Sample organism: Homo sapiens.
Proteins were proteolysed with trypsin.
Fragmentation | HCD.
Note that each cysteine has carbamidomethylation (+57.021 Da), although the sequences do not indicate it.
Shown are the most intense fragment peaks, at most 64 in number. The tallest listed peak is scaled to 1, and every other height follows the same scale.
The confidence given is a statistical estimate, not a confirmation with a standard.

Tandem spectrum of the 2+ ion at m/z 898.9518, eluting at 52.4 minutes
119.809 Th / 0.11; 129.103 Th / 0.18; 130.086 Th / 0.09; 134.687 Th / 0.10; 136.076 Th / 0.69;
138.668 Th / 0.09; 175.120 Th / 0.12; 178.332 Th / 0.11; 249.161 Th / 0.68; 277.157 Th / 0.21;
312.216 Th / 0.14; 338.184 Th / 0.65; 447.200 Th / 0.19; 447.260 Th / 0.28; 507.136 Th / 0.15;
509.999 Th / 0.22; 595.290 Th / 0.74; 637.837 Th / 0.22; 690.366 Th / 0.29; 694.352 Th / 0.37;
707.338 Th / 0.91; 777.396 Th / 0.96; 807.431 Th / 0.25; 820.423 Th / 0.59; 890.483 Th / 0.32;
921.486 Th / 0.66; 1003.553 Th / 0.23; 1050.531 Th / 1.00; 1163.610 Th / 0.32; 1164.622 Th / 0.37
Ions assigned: y1 +R at 175.120, y2 +Y at 338.184, y4 +QE at 595.290, y5 +V at 694.352, y6 +L at 807.431, y7 +N at 921.486, y8 +E at 1050.531, y9 +L at 1163.610, b2 +YI at 277.157, y10-NH3 2+ at 637.837, a2 at 249.161, imm Y at 136.076, y9 13C at 1164.622
First choice: YINNQLENLVQEYR with an M+1 precursor, 30%; alternatively YINN(deam)QLENLVQEYR, 25%; alternatively YIN(deam)NQLENLVQEYR, 25%; alternatively YINNQ(deam)LENLVQEYR, 5%
Protein match: Intraflagellar transport protein 57 homolog (IFT57, Q9NWB7)
Location: 306-319
Measured neutral mass: 1795.889 Da (M+1 peak)